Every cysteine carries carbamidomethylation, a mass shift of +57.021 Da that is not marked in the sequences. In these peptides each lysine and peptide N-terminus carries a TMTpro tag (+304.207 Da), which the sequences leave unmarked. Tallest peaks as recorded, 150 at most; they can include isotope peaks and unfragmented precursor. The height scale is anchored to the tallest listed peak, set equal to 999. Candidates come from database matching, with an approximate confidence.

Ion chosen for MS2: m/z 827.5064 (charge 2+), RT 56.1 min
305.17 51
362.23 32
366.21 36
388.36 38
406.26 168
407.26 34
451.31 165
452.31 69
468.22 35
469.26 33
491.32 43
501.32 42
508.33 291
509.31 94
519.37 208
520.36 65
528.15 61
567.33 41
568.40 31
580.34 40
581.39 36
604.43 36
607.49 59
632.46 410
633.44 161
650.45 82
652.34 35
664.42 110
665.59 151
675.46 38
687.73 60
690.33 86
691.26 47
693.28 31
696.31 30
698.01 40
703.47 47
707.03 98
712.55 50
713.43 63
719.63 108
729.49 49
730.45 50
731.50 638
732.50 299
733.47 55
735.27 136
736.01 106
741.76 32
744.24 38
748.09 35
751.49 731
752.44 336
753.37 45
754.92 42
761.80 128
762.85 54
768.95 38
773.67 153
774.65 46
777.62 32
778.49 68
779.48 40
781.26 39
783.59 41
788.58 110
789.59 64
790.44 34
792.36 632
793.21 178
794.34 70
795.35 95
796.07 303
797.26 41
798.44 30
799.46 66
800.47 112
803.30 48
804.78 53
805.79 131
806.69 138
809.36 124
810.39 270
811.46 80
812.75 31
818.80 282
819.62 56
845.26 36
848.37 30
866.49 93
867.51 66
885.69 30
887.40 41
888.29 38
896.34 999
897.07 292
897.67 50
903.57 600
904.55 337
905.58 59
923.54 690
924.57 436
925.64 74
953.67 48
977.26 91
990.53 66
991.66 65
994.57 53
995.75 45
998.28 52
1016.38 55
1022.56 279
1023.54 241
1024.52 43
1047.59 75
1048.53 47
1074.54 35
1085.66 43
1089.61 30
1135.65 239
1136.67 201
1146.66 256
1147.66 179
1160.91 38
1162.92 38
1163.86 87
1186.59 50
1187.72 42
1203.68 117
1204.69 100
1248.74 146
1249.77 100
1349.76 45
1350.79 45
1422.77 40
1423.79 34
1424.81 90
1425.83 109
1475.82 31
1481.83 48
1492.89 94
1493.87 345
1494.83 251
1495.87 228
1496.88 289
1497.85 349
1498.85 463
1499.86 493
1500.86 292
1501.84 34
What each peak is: y5 751.49, y7 923.54, b4 731.50, b6 903.57, y7 M+1 924.57, b3 632.46, b6 M+1 904.55, y5 M+1 752.44, b4 M+1 732.50, y2 508.33, precursor-H2O++ 818.80, y8 1022.56, b9 1146.66, y9 1135.65, b2 519.37, y9 M+1 1136.67, b9 M+1 1147.66, b1 406.26, y1 451.31, b3 M+1 633.44, y10 1248.74, b10 1203.68, b5 788.58, y4 664.42, y10 M+1 1249.77, b10 M+1 1204.69, y2 M+1 509.31, y6 866.49, b8 1047.59, y1 M+1 452.31, y6 M+1 867.51, b7 990.53, b2 M+1 520.36, b5 M+1 789.59, b4-H2O 713.43, y3 607.49, b8 M+1 1048.53, a4 703.47, b2-H2O 501.32, a3 604.43, b1 M+1 407.26
Putative peptide: TILVGDSGVGK
Estimated confidence: 99%
Alternatives: none found
Formula: C61[13C]14H130N14[15N]4O22; Precursor mass error: +1.5 ppm; Explained intensity: 44%; Backbone bonds with an ion: 10 of 10; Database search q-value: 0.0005; Source protein: Isoform 2 of Ras-related protein Rab-37 (RAB37, Q96AX2-2); Residues: 25-35; Protein's organism: Homo sapiens

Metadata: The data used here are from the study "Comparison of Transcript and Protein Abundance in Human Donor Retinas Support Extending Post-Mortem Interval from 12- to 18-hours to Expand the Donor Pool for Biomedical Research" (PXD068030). The sample was obtained from Homo sapiens. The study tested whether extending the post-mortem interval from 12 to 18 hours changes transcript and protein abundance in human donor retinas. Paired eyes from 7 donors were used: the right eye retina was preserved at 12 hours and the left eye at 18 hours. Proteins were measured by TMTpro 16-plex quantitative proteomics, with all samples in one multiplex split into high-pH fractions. Digestion of the proteins employed trypsin. Mass spectrometer: Orbitrap Eclipse. Fragmentation method: CID. Fragments were measured at unit resolution, so match them within 0.5 m/z.